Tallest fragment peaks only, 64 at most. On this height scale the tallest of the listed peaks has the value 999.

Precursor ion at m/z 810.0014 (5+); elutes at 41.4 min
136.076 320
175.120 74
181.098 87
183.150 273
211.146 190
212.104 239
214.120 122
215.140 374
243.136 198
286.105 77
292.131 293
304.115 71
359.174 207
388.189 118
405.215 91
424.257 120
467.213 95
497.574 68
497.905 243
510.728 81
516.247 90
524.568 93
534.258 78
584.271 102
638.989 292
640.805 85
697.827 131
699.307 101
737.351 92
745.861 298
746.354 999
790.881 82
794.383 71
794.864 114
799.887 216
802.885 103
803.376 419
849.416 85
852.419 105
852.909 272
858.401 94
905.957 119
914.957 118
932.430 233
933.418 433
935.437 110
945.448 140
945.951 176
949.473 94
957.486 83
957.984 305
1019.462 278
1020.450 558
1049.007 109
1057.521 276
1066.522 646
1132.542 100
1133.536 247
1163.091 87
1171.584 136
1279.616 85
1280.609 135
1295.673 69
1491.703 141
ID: EIYQPWHTFKDNVGISTDPIVNPNFISPHN(deam)FMMR, probability 90%
Mods: deamidation on N30 | Formula: C185H269N47O52S2 | Mass error: +10.2 ppm | Bonds covered: 15 of 33 | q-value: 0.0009 | Protein: Adenylyl-sulfate reductase subunit alpha (aprA, A0A4P6HRV0) | Residues: 510-543 | Precursor neutral mass: 4044.971 Da
Peak labels:
136.076 → imm. Y
175.120 → y1
183.150 → internal PI-CO
211.146 → internal PI
212.104 → internal NP
214.120 → internal NV
215.140 → a2
243.136 → b2
286.105 → internal STD-H2O
292.131 → internal YQ
304.115 → internal STD
359.174 → internal PNF
388.189 → b3-H2O
405.215 → internal IYQ
424.257 → internal PIVN
467.213 → y7(2+)
497.905 → y12(3+)
510.728 → y8(2+)
516.247 → b4-H2O
534.258 → b4
584.271 → y4
638.989 → y16(3+)
640.805 → y10(2+)
697.827 → y11(2+)
699.307 → y5
737.351 → y12-H2O(2+)
746.354 → y12(2+)
794.383 → y13-H2O(2+)
794.864 → y13-NH3(2+)
803.376 → y13(2+)
849.416 → b14-H2O(2+)
852.419 → b22(3+)
852.909 → y14(2+)
905.957 → b15-H2O(2+)
914.957 → b15(2+)
933.418 → y7
949.473 → b16-H2O(2+)
957.984 → y16(2+)
1020.450 → y8
1057.521 → b18-H2O(2+)
1066.522 → b18(2+)
1133.536 → y9
1163.091 → b20-NH3(2+)
1171.584 → b20(2+)
1280.609 → y10
1491.703 → y12

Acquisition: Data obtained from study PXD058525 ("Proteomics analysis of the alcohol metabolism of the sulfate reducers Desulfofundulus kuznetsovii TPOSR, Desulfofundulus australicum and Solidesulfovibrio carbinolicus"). Recorded for this sample: material: cells; genotype: wild type; treatment: electron donor: methanol; dose: 20 mM; medium: sulfate basal medium with cobalt and vitamin B12; time: mid-exponential phase. Enzyme: trypsin. Tandem mass spectra were obtained on Orbitrap Exploris 480 by means of HCD fragmentation.